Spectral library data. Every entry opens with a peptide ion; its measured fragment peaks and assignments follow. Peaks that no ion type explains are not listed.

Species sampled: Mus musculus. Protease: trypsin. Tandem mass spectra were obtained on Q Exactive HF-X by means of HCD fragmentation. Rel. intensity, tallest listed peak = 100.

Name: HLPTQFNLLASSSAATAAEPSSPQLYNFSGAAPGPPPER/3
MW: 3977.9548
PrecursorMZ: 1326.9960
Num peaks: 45
339.202 5 PQL internal
497.236 5 PSSPQ internal
498.268 5 y_4
532.798 4 b_9 2+
568.317 7 b_10 2+
595.320 12 y_5
610.320 6 PSSPQL internal
611.833 5 b_11 2+
646.343 3 b_12-H2O 2+
652.345 4 y_6
689.856 3 b_13-H2O 2+
724.377 5 b_6
725.379 9 b_14-H2O 2+
749.393 100 y_7
811.423 8 b_16-H2O 2+
820.430 29 y_8
891.462 8 y_9
899.451 11 y_17 2+
899.950 13 y_17 2+ M+1
948.489 14 y_10
951.504 14 b_8
1035.008 28 y_20 2+
1035.513 50 y_11
1064.587 21 b_9
1135.626 24 b_10
1182.590 13 y_12
1222.653 9 b_11
1296.635 23 y_13
1309.685 8 b_12
1459.696 21 y_14
1467.757 10 b_14
1538.806 12 b_15
1572.778 9 y_15
1639.842 6 b_16
1710.879 9 b_17
1781.916 16 b_18
1797.899 32 y_17
1884.940 6 y_18
1893.917 4 b_19-NH3
1910.972 51 b_19
1971.967 4 y_19
2051.983 3 y_20-NH3
2069.006 60 y_20
2182.089 6 b_22
2198.052 9 y_21
Est. probability: 99%